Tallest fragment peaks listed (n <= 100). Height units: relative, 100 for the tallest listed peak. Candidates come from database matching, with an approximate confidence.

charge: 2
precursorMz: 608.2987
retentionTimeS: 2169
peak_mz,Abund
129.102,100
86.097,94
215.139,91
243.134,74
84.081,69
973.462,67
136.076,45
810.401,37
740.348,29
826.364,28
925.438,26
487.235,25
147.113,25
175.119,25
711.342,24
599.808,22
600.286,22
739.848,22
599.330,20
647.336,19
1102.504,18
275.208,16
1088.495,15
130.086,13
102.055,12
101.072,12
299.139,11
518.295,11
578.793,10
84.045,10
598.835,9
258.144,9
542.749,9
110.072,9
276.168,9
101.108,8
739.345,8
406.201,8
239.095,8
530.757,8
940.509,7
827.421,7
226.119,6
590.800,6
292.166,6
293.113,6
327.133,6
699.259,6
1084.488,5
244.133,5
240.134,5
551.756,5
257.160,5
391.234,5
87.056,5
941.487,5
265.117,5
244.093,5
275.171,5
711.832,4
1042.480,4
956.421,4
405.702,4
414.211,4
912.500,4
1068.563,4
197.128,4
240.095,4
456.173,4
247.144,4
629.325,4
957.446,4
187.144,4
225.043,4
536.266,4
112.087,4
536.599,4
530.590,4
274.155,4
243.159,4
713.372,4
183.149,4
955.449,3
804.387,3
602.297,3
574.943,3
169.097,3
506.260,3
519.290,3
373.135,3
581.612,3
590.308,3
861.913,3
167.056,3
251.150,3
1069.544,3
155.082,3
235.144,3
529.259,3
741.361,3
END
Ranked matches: {"LEYYENEKK": "very high"}
Mods: none; Elemental formula: C55H82N12O19; Calculated mass: 1214.5819 Da; Mass error: +0.8 ppm; Matched intensity: 63%; Bonds covered: 7 of 8
Labelled peaks:
129.102  y1-H2O
86.097  immonium L/I
215.139  a2
243.134  b2
84.081  immonium K-NH3
973.462  y7
136.076  immonium Y
810.401  y6
487.235  y7²⁺
147.113  y1
647.336  y5
1102.504  y8
275.208  y2
130.086  y1-NH3
102.055  immonium E
299.139  YY-CO internal
518.295  y4
84.045  immonium E-H2O
258.144  EK internal
542.749  y8-H2O²⁺
101.108  immonium K
406.201  b3
293.113  EY internal
327.133  YY internal
1084.488  y8-H2O
240.134  EK-H2O internal
551.756  y8²⁺
87.056  immonium N
265.117  EY-CO internal
244.093  EN internal
405.702  y6²⁺
456.173  EYY internal
629.325  y5-H2O
955.449  y7-H2O
373.135  ENE internal

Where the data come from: Species listed for the study: Homo sapiens and Mus musculus. The enzyme used for digestion was trypsin. Acquisition instrument: Q Exactive.